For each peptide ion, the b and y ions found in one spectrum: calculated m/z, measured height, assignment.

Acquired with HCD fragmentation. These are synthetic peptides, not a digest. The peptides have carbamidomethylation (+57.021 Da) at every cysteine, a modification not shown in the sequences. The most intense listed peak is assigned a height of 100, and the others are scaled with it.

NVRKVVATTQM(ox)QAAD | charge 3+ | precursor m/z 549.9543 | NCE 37
mz:549.3250 int:100.0 <b(10)²⁺>
mz:134.0448 int:59.0 <y(1)>
mz:205.0819 int:52.0 <y(2)>
mz:622.8427 int:43.0 <b(11)²⁺>
mz:686.8719 int:24.0 <b(12)²⁺>
mz:767.4886 int:21.0 <b(7)>
mz:485.2956 int:20.0 <b(9)²⁺>
mz:696.4515 int:20.0 <b(6)>
mz:597.3831 int:16.0 <b(5)>
mz:1097.6426 int:16.0 <b(10)>
mz:498.3147 int:14.0 <b(4)>
mz:299.1952 int:10.0 <b(5)²⁺>
mz:969.5840 int:10.0 <b(9)>
mz:868.5363 int:9.0 <b(8)>
mz:214.1186 int:7.0 <b(2)>
mz:348.7294 int:7.0 <b(6)²⁺>
mz:434.7718 int:7.0 <b(8)²⁺>
mz:370.2197 int:4.0 <b(3)>

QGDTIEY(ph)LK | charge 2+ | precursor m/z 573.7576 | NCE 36
mz:632.2691 int:100.0 <y(4)>
mz:503.2265 int:62.0 <y(3)>
mz:745.3532 int:52.0 <y(5)>
mz:147.1128 int:41.0 <y(1)>
mz:260.1969 int:31.0 <y(2)>
mz:846.4009 int:19.0 <y(6)>
mz:1018.4493 int:10.0 <y(8)>
mz:186.0873 int:8.0 <b(2)>
mz:961.4278 int:8.0 <y(7)>
mz:301.1143 int:6.0 <b(3)>
mz:373.1802 int:2.0 <y(5)²⁺>
mz:402.1619 int:1.0 <b(4)>

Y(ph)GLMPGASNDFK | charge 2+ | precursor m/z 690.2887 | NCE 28
mz:835.3945 int:100.0 <y(8)>
mz:414.1425 int:51.0 <b(3)>
mz:301.0584 int:10.0 <b(2)>
mz:966.4349 int:10.0 <y(9)>
mz:418.2009 int:7.0 <y(8)²⁺>
mz:738.3417 int:6.0 <y(7)>
mz:483.7211 int:5.0 <y(9)²⁺>
mz:147.1128 int:4.0 <y(1)>
mz:681.3203 int:4.0 <y(6)>
mz:294.1812 int:3.0 <y(2)>
mz:610.2831 int:3.0 <y(5)>
mz:545.1829 int:1.0 <b(4)>

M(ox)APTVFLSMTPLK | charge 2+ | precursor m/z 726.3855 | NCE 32
mz:1233.6912 int:100.0 <y(11)>
mz:936.5223 int:73.0 <y(8)>
mz:357.2496 int:48.0 <y(3)>
mz:219.0798 int:46.0 <b(2)>
mz:617.3492 int:40.0 <y(11)²⁺>
mz:1035.5907 int:40.0 <y(9)>
mz:676.3698 int:36.0 <y(6)>
mz:789.4539 int:31.0 <y(7)>
mz:1136.6384 int:25.0 <y(10)>
mz:458.2973 int:16.0 <y(4)>
mz:589.3378 int:8.0 <y(5)>
mz:147.1128 int:7.0 <y(1)>
mz:417.1802 int:5.0 <b(4)>
mz:316.1326 int:4.0 <b(3)>
mz:516.2487 int:4.0 <b(5)>
mz:776.4011 int:4.0 <b(7)>
mz:1304.7283 int:4.0 <y(12)>
mz:260.1969 int:2.0 <y(2)>
mz:652.8678 int:2.0 <y(12)²⁺>
mz:663.3171 int:2.0 <b(6)>

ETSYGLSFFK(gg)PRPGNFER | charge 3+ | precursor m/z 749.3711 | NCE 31
mz:883.4603 int:100.0 <y(14)²⁺>
mz:798.4075 int:93.0 <y(12)²⁺>
mz:1008.5079 int:36.0 <y(16)²⁺>
mz:854.9495 int:28.0 <y(13)²⁺>
mz:964.9919 int:28.0 <y(15)²⁺>
mz:754.8915 int:27.0 <y(11)²⁺>
mz:681.3573 int:19.0 <y(10)²⁺>
mz:486.7541 int:9.0 <y(8)²⁺>
mz:607.8231 int:8.0 <y(9)²⁺>
mz:175.1190 int:6.0 <y(1)>
mz:231.0975 int:5.0 <b(2)>
mz:318.1296 int:4.0 <b(3)>
mz:719.3471 int:4.0 <y(6)>
mz:875.4482 int:3.0 <y(7)>
mz:1059.0317 int:2.0 <y(17)²⁺>

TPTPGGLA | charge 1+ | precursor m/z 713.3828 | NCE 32
mz:414.2347 int:100.0 <y(5)>
mz:199.1077 int:13.0 <b(2)>
mz:515.2824 int:13.0 <y(6)>
mz:300.1554 int:8.0 <b(3)>
mz:624.3351 int:8.0 <b(7)>
mz:612.3351 int:5.0 <y(7)>
mz:317.1819 int:3.0 <y(4)>
mz:454.2296 int:3.0 <b(5)>
mz:511.2511 int:3.0 <b(6)>
mz:260.1605 int:2.0 <y(3)>
mz:203.1390 int:1.0 <y(2)>
mz:397.2082 int:1.0 <b(4)>

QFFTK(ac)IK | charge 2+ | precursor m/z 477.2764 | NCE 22
mz:531.3501 int:100.0 <y(4)>
mz:678.4185 int:97.0 <y(5)>
mz:339.7129 int:73.0 <y(5)²⁺>
mz:430.3024 int:59.0 <y(3)>
mz:260.1969 int:36.0 <y(2)>
mz:147.1128 int:26.0 <y(1)>
mz:276.1343 int:21.0 <b(2)>
mz:825.4869 int:10.0 <y(6)>
mz:423.2027 int:5.0 <b(3)>
mz:413.2471 int:4.0 <y(6)²⁺>
mz:524.2504 int:3.0 <b(4)>
mz:807.4399 int:1.0 <b(6)>

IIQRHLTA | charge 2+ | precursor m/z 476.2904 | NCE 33
mz:725.4053 int:100.0 <y(6)>
mz:648.3940 int:82.0 <b(5)>
mz:838.4894 int:47.0 <y(7)>
mz:324.7007 int:26.0 <b(5)²⁺>
mz:511.3351 int:24.0 <b(4)>
mz:191.1026 int:21.0 <y(2)>
mz:381.2427 int:19.0 <b(6)²⁺>
mz:419.7483 int:19.0 <y(7)²⁺>
mz:597.3467 int:17.0 <y(5)>
mz:761.4781 int:14.0 <b(6)>
mz:431.7665 int:10.0 <b(7)²⁺>
mz:227.1754 int:8.0 <b(2)>
mz:363.2063 int:4.0 <y(6)²⁺>